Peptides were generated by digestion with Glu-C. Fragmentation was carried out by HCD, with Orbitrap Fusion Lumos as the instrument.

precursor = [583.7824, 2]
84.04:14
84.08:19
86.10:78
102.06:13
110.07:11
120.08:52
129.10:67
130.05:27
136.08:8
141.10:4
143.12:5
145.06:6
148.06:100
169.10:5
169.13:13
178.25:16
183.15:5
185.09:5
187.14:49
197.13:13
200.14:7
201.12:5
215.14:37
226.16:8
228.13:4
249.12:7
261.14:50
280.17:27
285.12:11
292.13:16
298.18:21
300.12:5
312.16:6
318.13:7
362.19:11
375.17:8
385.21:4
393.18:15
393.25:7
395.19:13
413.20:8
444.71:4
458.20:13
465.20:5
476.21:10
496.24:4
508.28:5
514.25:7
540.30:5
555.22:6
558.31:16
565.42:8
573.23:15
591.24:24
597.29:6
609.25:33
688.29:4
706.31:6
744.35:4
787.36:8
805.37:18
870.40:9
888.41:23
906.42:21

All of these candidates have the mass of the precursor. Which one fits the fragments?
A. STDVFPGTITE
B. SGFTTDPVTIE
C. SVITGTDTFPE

Answer: B

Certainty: 99%
Ion assignments:
84.04	immonium E-H2O
86.10	immonium L/I
102.06	immonium E
120.08	immonium F
130.05	y1-H2O
145.06	b2
148.06	y1
169.13	int PV-CO
187.14	int TI-CO
197.13	int PV
201.12	int VT
215.14	int TI
249.12	int FT
261.14	y2
280.17	int PVT-H2O
292.13	b3
298.18	int PVT
300.12	int TTD-H2O
312.16	int DPV
318.13	int TTD
362.19	y3
375.17	b4-H2O
393.18	b4
413.20	int TDPV
465.20	int FTTD
476.21	b5-H2O
540.30	y5-H2O
558.31	y5
591.24	b6-H2O
609.25	b6
688.29	b7-H2O
706.31	b7
787.36	b8-H2O
805.37	b8
888.41	b9-H2O
906.42	b9